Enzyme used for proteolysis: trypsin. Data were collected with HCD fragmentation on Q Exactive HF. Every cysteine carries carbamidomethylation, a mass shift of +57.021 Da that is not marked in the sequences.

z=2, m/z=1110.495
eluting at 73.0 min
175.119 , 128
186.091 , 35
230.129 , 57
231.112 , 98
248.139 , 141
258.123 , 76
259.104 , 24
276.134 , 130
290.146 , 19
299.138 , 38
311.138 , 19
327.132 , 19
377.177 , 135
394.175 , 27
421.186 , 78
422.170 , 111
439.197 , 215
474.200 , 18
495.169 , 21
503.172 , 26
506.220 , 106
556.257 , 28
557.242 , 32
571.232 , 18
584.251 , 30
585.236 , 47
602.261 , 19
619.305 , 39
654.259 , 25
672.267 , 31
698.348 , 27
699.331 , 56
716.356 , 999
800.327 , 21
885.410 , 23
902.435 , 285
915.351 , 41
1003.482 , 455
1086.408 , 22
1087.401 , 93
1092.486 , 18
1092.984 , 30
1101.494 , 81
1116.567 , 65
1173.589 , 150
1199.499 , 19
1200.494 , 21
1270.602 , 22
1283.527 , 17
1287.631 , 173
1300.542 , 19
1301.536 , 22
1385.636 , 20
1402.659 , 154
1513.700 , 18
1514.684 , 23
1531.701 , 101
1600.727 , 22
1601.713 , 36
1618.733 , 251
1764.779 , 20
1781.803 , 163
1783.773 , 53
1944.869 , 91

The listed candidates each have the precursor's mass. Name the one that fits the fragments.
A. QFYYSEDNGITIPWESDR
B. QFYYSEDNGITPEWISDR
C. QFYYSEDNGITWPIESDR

Answer: C
Series b and y, matched ions: 17 for A, 16 for B and 19 for C.

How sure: 99%
Matched peaks: 175.119 y1 +R, 290.146 y2 +D, 377.177 y3 +S, 506.220 y4 +E, 619.305 y5 +I, 716.356 y6 +P, 902.435 y7 +W, 1003.482 y8 +T, 1116.567 y9 +I, 1173.589 y10 +G, 1287.631 y11 +N, 1402.659 y12 +D, 1531.701 y13 +E, 1618.733 y14 +S, 1781.803 y15 +Y, 1944.869 y16 +Y, 276.134 b2 +QF, 439.197 b3 +Y, 602.261 b4 +Y, 698.348 y6-H2O, 699.331 y6-NH3, 885.410 y7-NH3, 1270.602 y11-NH3, 1385.636 y12-NH3, 1513.700 y13-H2O, 1514.684 y13-NH3, 1600.727 y14-H2O, 1764.779 y15-NH3, 258.123 b2-H2O, 259.104 b2-NH3, 421.186 b3-H2O, 422.170 b3-NH3, 584.251 b4-H2O, 585.236 b4-NH3, 672.267 b5-NH3, 800.327 b6-H2O, 915.351 b7-H2O, 1086.408 b9-H2O, 1087.401 b9-NH3, 1199.499 b10-H2O, 1200.494 b10-NH3, 1300.542 b11-H2O, 1301.536 b11-NH3, 248.139 a2, 1101.494 p-H2O++, 299.138 internal-YY-CO, 311.138 internal-FY, 327.132 internal-YY, 474.200 internal-FYY, 495.169 internal-YSED